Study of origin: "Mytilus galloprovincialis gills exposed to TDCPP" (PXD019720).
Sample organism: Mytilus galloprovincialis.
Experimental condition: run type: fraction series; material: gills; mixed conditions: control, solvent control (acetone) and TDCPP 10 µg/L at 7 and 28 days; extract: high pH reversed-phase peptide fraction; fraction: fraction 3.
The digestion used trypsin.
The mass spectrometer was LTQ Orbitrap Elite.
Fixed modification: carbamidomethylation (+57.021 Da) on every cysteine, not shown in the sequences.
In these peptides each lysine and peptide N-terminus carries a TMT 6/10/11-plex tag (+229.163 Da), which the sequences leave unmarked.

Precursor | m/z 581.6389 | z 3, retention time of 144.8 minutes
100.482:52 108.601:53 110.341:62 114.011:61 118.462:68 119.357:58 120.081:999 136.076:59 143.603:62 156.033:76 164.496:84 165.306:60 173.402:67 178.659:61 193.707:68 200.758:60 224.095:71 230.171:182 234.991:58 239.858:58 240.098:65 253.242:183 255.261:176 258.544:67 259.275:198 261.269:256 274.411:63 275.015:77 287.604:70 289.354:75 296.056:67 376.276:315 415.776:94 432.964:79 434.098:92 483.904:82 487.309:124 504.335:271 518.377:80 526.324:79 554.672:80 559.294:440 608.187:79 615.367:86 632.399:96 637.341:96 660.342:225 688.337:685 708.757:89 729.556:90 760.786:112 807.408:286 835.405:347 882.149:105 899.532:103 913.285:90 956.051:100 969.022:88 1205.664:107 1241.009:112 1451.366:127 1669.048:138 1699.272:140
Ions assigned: 376.276 y1+ +K; 504.335 y2+ +Q; 632.399 y3+ +Q; 559.294 b3+ +DVD; 688.337 b4+ +E; 835.405 b5+ +F; 487.309 y2-NH3+; 615.367 y3-NH3+; 660.342 a4+; 807.408 a5+; 120.081 Imm-F; 230.171 intact tag
Candidate: DVDEFFEQQK - 99%
Mods: only the fixed ones; Formula: C73[13C]8H121N15[15N]2O25; Calculated monoisotopic mass: 1741.8929 Da; Share of listed intensity explained: 47%; Precursor neutral mass: 1741.895 Da; Residues the ladder does not order: D1-D3, F6-E7